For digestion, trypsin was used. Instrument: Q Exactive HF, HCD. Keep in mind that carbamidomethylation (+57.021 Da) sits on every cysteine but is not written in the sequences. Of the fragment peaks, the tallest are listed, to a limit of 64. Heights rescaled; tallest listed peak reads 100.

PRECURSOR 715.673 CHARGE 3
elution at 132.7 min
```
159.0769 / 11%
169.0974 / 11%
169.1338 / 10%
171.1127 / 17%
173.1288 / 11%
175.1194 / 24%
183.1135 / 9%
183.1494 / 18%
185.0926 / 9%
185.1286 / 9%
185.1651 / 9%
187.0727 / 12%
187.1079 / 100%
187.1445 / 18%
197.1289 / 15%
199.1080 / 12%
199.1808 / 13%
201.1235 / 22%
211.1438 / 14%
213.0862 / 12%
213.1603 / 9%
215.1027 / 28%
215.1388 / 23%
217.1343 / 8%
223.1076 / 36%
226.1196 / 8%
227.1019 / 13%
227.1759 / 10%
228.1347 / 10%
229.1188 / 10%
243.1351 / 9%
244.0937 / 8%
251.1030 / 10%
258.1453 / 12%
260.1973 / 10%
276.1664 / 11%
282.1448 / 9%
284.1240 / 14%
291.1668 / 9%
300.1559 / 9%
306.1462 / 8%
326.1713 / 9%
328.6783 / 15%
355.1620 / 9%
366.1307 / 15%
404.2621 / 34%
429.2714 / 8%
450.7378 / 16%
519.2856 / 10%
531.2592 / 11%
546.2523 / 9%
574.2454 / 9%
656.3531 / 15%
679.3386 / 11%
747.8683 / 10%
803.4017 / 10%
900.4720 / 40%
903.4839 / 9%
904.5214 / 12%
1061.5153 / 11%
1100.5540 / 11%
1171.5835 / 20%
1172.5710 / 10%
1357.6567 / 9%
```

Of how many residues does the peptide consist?
18 amino acid residues.

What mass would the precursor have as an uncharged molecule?
Subtract 1.00728 from the m/z and multiply the result by 3: 2143.997 Da.

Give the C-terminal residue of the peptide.
Lysine, written K.

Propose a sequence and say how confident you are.
1. DVSAFMHWAAEPFHDTRK (confidence 0.99)

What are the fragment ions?
404.2621: y3 +TRK, 519.2856: y4 +D, 656.3531: y5 +H, 328.6783: y5^2, 900.4720: y7 +PF, 450.7378: y7^2, 1100.5540: y9 +AE, 1171.5835: y10 +A, 1357.6567: y11 +W, 679.3386: y11^2, 747.8683: y12^2 +H, 215.1027: b2 +DV, 284.1240: b3-H2O, 355.1620: b4-H2O, 187.1079: a2, 258.1453: int(VSA), 306.1462: int(SAF)

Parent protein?
Cytochrome c domain-containing protein (cyc-1, Q18853, Caenorhabditis elegans), residues 221 to 238.

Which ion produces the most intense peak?
m/z 187.1079 is identified as a2, representing the first 2 residues (DV), charge 1+, minus CO.